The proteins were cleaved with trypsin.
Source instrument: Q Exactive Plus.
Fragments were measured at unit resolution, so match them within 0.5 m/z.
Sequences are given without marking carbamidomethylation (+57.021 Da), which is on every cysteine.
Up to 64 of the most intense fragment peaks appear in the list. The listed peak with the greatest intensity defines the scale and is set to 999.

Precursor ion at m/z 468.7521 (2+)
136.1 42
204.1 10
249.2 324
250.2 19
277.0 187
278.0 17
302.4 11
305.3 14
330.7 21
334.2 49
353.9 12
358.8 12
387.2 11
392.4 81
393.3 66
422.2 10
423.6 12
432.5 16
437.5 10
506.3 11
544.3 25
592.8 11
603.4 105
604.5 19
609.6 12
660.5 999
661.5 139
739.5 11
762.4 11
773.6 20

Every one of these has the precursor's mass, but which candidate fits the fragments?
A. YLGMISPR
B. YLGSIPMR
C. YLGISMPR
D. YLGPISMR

D (YLGPISMR).

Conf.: 99%
Marked peaks:
  660.5 y6
  249.2 a2
  277.0 b2
  661.5 y6 M+1
  603.4 y5
  334.2 b3
  544.3 b5
  330.7 y6 2+
  773.6 y7
  604.5 y5 M+1